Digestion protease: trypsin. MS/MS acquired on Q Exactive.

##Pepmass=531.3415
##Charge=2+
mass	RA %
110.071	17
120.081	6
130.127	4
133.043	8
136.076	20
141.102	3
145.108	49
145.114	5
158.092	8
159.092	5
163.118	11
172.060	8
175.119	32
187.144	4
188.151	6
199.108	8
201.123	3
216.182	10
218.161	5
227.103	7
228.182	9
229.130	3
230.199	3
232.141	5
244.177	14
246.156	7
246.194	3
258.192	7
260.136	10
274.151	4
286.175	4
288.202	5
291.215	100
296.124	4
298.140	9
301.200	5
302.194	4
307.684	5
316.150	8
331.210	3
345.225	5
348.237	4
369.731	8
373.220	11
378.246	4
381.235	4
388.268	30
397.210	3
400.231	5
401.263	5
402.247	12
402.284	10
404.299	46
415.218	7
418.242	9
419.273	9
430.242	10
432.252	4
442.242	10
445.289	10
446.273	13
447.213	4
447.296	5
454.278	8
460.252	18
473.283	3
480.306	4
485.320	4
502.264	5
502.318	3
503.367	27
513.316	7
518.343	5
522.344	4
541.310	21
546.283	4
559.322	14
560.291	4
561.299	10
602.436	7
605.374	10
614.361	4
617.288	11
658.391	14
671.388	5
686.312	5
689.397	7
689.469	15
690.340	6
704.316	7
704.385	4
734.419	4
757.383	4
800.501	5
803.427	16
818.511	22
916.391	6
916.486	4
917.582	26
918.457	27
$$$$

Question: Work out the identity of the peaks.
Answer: 291.215: y1 +K[+144.1021], 404.299: y2 +I, 503.367: y3 +V, 602.436: y4 +V, 689.469: y5 +S, 818.511: y6 +E, 244.177: b1 +[+144.1021]-V, 373.220: b2 +E, 460.252: b3 +S, 559.322: b4 +V, 658.391: b5 +V, 800.501: y6-H2O, 442.242: b3-H2O, 541.310: b4-H2O, 216.182: a1, 345.225: a2, 522.344: precursor-H2O(2+), 286.175: int(SVV), 298.140: int(ESV-H2O), 316.150: int(ESV), 415.218: int(ESVV), 145.108: tag ion

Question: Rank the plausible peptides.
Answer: {"[+144.1021]-VESVVIK[+144.1021]": "99%"}

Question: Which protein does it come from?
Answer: Myoferlin (Myof, Q69ZN7), residues 1325 to 1331.